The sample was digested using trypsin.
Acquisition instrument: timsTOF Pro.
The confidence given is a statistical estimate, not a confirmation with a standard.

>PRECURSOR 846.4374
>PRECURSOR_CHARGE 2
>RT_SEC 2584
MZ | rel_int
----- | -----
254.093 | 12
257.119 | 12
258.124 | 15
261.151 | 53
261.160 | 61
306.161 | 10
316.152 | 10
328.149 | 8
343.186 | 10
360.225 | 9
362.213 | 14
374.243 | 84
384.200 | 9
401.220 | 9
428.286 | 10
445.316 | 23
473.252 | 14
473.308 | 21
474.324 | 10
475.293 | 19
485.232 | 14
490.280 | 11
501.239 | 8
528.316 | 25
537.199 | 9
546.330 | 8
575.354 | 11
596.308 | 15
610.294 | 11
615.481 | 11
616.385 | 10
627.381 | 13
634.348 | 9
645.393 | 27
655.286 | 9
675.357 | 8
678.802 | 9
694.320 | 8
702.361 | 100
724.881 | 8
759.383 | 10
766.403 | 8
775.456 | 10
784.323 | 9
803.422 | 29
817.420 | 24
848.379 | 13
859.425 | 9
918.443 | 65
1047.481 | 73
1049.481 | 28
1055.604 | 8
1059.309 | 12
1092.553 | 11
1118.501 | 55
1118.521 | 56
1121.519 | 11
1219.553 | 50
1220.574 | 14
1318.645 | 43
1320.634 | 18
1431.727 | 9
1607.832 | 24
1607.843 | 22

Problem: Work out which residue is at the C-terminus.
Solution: Arginine, written R.

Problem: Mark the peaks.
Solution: 306.161 is y2 +MR, 490.280 is y4 +AL, 702.361 is y6 +PD, 803.422 is y7 +T, 918.443 is y8 +D, 1047.481 is y9 +E, 1118.521 is y10 +A, 1219.553 is y11 +T, 610.294 is y11^2+, 1318.645 is y12 +V, 1431.727 is y13 +L, 261.160 is b2 +LF, 374.243 is b3 +L, 473.308 is b4 +V, 645.393 is b6 +TA, 473.252 is y4-17, 627.381 is b6-18, 445.316 is a4

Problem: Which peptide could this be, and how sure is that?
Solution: LFLVTAEDTPDALMR
Posterior probability: 99%
Competing matches: none in contention

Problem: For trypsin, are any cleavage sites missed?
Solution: Missed sites: 0.

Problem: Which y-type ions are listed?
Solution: y2, y4, y6, y7, y8, y9, y10, y11, y12 and y13.

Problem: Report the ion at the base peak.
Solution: The peak at m/z 702.361 is the ion y6, which here means the last 6 residues (PDALMR), charge 1+.